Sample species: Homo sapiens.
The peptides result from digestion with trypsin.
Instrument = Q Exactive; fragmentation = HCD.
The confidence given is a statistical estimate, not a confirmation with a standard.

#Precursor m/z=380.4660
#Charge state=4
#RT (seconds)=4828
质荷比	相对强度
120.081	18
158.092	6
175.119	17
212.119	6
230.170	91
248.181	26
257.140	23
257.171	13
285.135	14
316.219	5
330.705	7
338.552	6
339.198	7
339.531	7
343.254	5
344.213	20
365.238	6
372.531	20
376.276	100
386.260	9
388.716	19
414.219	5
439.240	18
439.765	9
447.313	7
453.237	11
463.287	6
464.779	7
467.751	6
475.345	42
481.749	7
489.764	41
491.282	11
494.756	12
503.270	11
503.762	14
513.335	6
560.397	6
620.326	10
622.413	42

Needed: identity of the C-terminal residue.
Residue: lysine (K).

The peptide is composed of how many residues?
It has 8 residues.

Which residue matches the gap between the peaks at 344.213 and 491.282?
Measured gap 147.069 versus residue mass 147.068: a match to phenylalanine (F).

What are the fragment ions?
imm(F) 120.081; whole tag 230.170; y2++ 257.171; a1 316.219; b1 344.213; y1 376.276; b4++ 388.716; b5++ 453.237; a2 463.287; b2 491.282; b6-H2O++ 494.756; b6++ 503.762; y2 513.335; b3 620.326

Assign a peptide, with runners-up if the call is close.
(tmt)-NFERETHK(tmt), near certain

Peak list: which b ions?
b1, b2, b3, b4, b5 and b6.

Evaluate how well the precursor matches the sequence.
The calculated m/z comes out at 380.4662, for an error of -0.5 ppm.

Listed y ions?
y1 and y2.

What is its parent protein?
Pericentriolar material 1 protein (PCM1, Q15154), residues 1476 to 1483.